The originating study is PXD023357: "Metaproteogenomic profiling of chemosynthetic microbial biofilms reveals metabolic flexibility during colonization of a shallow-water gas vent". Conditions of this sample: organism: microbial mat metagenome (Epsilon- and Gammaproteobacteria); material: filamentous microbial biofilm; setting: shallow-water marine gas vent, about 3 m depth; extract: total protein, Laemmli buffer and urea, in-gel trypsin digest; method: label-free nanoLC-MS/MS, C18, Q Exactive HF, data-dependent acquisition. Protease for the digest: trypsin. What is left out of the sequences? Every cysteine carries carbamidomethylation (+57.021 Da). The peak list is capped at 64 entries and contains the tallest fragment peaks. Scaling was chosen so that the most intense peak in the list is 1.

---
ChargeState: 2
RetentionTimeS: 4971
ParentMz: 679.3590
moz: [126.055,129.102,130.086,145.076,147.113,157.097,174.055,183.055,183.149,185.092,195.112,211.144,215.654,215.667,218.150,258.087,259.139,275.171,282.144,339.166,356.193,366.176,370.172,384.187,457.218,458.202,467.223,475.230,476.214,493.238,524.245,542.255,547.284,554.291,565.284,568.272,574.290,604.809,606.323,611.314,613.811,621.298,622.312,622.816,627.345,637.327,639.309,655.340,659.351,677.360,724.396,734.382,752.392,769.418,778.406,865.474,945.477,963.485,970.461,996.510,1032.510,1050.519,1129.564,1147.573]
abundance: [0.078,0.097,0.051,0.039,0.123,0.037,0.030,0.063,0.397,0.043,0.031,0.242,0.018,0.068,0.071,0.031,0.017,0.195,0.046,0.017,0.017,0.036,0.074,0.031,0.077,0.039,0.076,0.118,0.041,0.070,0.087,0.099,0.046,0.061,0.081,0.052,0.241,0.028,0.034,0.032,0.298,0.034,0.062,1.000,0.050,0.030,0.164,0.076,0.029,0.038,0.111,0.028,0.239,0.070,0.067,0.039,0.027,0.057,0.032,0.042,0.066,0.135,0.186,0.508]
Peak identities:
ion	m/z
y1+	147.113
y2+	218.150
y3+	275.171
y4+	493.238
y5+	606.323
y6+	677.360
y7+	778.406
y9+	963.485
y10+	1050.519
y11+	1147.573
y11++	574.290
y12++	622.816
b2+	211.144
b8+	752.392
b9+	865.474
y1-H2O+	129.102
y1-NH3+	130.086
y4-H2O+	475.230
y4-NH3+	476.214
y9-H2O+	945.477
y10-H2O+	1032.510
y11-H2O+	1129.564
y11-H2O++	565.284
y12-H2O++	613.811
b8-H2O+	734.382
a2+	183.149
a8+	724.396
int PS-CO	157.097
int PS	185.092
int PP	195.112
int PPS	282.144
int PPSG	339.166
int PSGQ	370.172
int PPSGQ	467.223
int PSGQTA	542.255
int PPSGQT	568.272
Hits:
  IPPSGQTAIW[Dioxidation]GAK - very likely
Modifications: dioxidation on W10; Elemental formula: C61H96N16O19; Share of listed intensity explained: 78%; Bonds covered: 11 of 12; Order taken from the database: G5-Q6